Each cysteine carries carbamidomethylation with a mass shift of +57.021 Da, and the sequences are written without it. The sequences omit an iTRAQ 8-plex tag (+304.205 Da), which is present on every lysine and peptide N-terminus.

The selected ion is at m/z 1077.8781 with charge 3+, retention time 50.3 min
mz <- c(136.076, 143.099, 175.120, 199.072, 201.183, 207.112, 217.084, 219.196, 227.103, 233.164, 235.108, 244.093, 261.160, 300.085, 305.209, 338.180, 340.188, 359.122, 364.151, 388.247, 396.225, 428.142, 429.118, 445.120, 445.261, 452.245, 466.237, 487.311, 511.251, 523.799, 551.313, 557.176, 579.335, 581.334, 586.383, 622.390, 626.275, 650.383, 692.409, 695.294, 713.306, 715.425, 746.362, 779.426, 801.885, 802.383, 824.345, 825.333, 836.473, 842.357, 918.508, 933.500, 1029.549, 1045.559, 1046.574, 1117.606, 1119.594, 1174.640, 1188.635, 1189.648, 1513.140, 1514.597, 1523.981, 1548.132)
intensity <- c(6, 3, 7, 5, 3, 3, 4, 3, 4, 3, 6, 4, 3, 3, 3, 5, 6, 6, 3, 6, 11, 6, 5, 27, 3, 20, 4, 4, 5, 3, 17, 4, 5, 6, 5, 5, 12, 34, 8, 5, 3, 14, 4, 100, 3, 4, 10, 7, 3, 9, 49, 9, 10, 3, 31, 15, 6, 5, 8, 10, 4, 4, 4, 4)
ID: M(ox)VVEPGLQDDSEFLYAAQPELLQYR (prob. 0.99)
Modified residues: oxidation on M1
Elemental formula: C138[13C]7H223N34[15N]O46S
Error: +0.4 ppm
Matched intensity: 77%
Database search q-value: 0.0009
Stretches of unproven order: P5-G6, D9-Y15, P19-E20
Interpreted peaks:
175.120 → y1
338.180 → y2
466.237 → y3
579.335 → y4
692.409 → y5
918.508 → y7
523.799 → y8++
1117.606 → y9
1188.635 → y10
452.245 → b1
551.313 → b2
650.383 → b3
779.426 → b4
933.500 → b6
1046.574 → b7
1174.640 → b8
1029.549 → y8-NH3
487.311 → b2-CH4SO
586.383 → b3-CH4SO
715.425 → b4-CH4SO
622.390 → a3
199.072 → int. SE-H2O
207.112 → int. YA-CO
217.084 → int. SE
227.103 → int. EP
233.164 → int. FL-CO
235.108 → int. YA
244.093 → int. QD
261.160 → int. FL
340.188 → int. PEL
359.122 → int. QDD
364.151 → int. SEF
396.225 → int. PGLQ
511.251 → int. PGLQD
581.334 → int. PELLQ
626.275 → int. PGLQDD
136.076 → immonium Y
305.209 → whole tag
1189.648 → y10 13C

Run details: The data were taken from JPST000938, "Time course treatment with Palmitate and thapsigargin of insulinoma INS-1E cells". Biological source: Rattus rattus. Conditions of this sample: material: INS-1E insulinoma cells; strain: INS-1E. Proteins were digested with trypsin. Fragment spectra were generated by HCD and measured on LTQ Orbitrap Velos.